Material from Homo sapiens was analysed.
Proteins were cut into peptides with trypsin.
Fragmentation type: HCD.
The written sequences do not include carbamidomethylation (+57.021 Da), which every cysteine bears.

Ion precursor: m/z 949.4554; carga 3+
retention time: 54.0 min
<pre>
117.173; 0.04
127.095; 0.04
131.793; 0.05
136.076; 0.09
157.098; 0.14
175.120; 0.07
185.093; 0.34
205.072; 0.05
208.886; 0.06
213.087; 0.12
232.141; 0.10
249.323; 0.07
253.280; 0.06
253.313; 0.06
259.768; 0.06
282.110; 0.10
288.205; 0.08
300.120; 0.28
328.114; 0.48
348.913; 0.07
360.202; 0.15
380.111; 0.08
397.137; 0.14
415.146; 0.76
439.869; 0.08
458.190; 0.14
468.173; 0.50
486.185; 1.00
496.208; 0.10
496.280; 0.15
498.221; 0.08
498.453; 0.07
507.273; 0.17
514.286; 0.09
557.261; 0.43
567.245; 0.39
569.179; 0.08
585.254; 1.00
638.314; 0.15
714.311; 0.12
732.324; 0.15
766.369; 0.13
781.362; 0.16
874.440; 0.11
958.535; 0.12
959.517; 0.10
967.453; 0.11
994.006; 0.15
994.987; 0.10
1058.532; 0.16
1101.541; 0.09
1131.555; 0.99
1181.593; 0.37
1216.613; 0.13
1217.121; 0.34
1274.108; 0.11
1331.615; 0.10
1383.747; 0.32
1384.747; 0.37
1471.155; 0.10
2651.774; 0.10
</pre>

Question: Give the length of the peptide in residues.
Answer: Its length is 25 residues.

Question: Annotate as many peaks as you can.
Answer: 175.120 y1 +R; 232.141 y2 +G; 360.202 y3 +Q; 507.273 y4 +F; 638.314 y5 +M; 766.369 y6 +Q; 967.453 y8 +NS; 781.362 y13²⁺; 994.006 y17²⁺; 1131.555 y19²⁺ +FQ; 1216.613 y21²⁺ +AV; 1274.108 y22²⁺ +D; 1331.615 y23²⁺ +D; 185.093 b2 +SP; 300.120 b3 +D; 415.146 b4 +D; 486.185 b5 +A; 585.254 b6 +V; 732.324 b7 +F; 1101.541 b10 +QQI; 282.110 b3-H2O; 397.137 b4-H2O; 468.173 b5-H2O; 567.245 b6-H2O; 714.311 b7-H2O; 157.098 a2; 458.190 a5; 557.261 a6; 213.087 int(PD); 328.114 int(PDD); 498.221 int(PDDAV); 136.076 Imm-Y; 1217.121 y21²⁺ 13C

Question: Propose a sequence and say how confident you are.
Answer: SPDDAVFQQIALSYSKENSQMFQGR [99%]

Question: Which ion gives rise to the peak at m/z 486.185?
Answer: The annotation at m/z 486.185 is b5, which stands for the first 5 residues (SPDDA), charge 1+.

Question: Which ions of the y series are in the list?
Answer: y1, y2, y3, y4, y5, y6, y8, y13, y17, y19, y21, y22 and y23.

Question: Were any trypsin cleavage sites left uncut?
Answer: Missed cleavage count: 1; located after K16.